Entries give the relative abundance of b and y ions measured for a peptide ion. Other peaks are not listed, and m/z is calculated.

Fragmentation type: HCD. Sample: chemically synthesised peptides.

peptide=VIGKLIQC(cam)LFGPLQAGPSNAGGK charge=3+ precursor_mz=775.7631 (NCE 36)
(147.113,613)[y1]  (204.134,841)[y2]  (213.160,1740)[b2]  (261.156,2371)[y3]
(270.181,300)[b3]  (315.664,418)[y7^2+]  (332.193,2452)[y4]  (344.175,239)[y8^2+]
(376.755,209)[b7^2+]  (398.276,603)[b4]  (446.236,1434)[y5]  (456.770,1216)[b8^2+]
(511.360,1809)[b5]  (513.312,163)[b9^2+]  (533.268,771)[y6]  (548.791,726)[y12^2+]
(624.444,1299)[b6]  (630.321,4800)[y7]  (687.342,10000)[y8]  (752.503,1085)[b7]
(758.379,7505)[y9]  (784.455,271)[b14^2+]  (851.422,271)[y17^2+]  (886.438,1914)[y10]
(912.534,1652)[b8]  (999.522,1263)[y11]  (1025.618,967)[b9]  (1096.575,1326)[y12]
(1153.596,1511)[y13]  (1172.686,402)[b10]  (1229.708,1038)[b11]  (1300.664,529)[y14]

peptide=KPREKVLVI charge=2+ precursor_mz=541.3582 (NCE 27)
(132.102,116)[y1]  (226.155,93)[b2]  (231.170,1053)[y2]  (344.254,101)[y3]
(369.735,252)[b6^2+]  (426.277,1895)[b7^2+]  (428.784,133)[y7^2+]  (475.811,10000)[b8^2+]
(477.311,150)[y8^2+]  (639.394,242)[b5]  (738.462,806)[b6]  (851.546,1248)[b7]
(950.615,190)[b8]  (953.614,154)[y8]

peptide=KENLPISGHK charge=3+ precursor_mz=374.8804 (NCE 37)
(147.113,3274)[y1]  (214.616,587)[y4^2+]  (258.145,2861)[b2]  (284.172,3836)[y2]
(341.193,2994)[y3]  (372.188,4298)[b3]  (428.225,10000)[y4]  (485.272,7115)[b4]
(541.309,2656)[y5]  (582.325,718)[b5]  (638.362,1455)[y6]

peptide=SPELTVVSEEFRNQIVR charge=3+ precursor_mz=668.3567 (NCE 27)
(175.119,177)[y1]  (185.092,1162)[b2]  (314.135,1731)[b3]  (427.219,704)[b4]
(466.775,349)[y7^2+]  (528.266,366)[b5]  (531.296,243)[y8^2+]  (595.817,192)[y9^2+]
(627.335,73)[b6]  (639.333,4905)[y10^2+]  (688.868,3828)[y11^2+]  (738.402,3508)[y12^2+]
(788.926,10000)[y13^2+]  (845.468,5181)[y14^2+]  (909.989,4534)[y15^2+]  (958.515,284)[y16^2+]

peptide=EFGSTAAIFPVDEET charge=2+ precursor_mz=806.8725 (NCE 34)
(120.066,3433)[y1]  (277.118,1974)[b2]  (334.140,554)[b3]  (378.151,460)[y3]
(493.178,780)[y4]  (522.219,739)[b5]  (593.257,1362)[b6]  (664.294,3425)[b7]
(689.299,10000)[y6]  (777.378,1726)[b8]  (836.367,5972)[y7]  (924.446,877)[b9]

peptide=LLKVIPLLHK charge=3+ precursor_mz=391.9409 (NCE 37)
(142.589,50)[y2^2+]  (147.113,1711)[y1]  (227.175,1757)[b2]  (284.172,10000)[y2]
(304.200,955)[y5^2+]  (355.270,1401)[b3]  (397.256,4229)[y3]  (454.339,6455)[b4]
(474.324,76)[y8^2+]  (510.340,2042)[y4]  (567.423,1368)[b5]  (607.393,4578)[y5]
(664.476,222)[b6]  (720.477,670)[y6]  (777.560,47)[b7]  (819.545,318)[y7]

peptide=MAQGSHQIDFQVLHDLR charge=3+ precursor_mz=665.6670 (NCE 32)
(175.119,1462)[y1]  (203.085,2383)[b2]  (270.648,2415)[y4^2+]  (288.203,10000)[y2]
(327.190,2234)[y5^2+]  (376.724,872)[y6^2+]  (403.230,2024)[y3]  (514.288,1449)[y8^2+]
(540.289,6265)[y4]  (622.280,1149)[b11^2+]  (653.373,6821)[y5]  (740.314,984)[b7]
(752.441,4102)[y6]  (760.902,1179)[y12^2+]  (804.418,815)[y13^2+]  (832.929,1857)[y14^2+]
(853.398,1555)[b8]  (854.399,2198)[b15^2+]  (880.500,1719)[y7]  (896.958,821)[y15^2+]
(932.477,1481)[y16^2+]  (968.425,3125)[b9]  (1027.568,1904)[y8]  (1142.595,1362)[y9]
(1243.552,1012)[b11]  (1255.679,966)[y10]

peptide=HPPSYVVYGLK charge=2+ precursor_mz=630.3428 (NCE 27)
(147.113,232)[y1]  (235.119,1378)[b2]  (260.197,84)[y2]  (317.218,112)[y3]
(390.706,22)[b7^2+]  (480.282,206)[y4]  (500.748,70)[b9^2+]  (513.287,549)[y9^2+]
(561.813,10000)[y10^2+]  (579.350,62)[y5]  (678.419,38)[y6]  (681.336,37)[b6]
(780.404,110)[b7]  (841.482,61)[y7]  (928.514,229)[y8]  (943.467,108)[b8]
(1000.489,237)[b9]  (1025.567,1844)[y9]  (1113.573,198)[b10]  (1122.619,1212)[y10]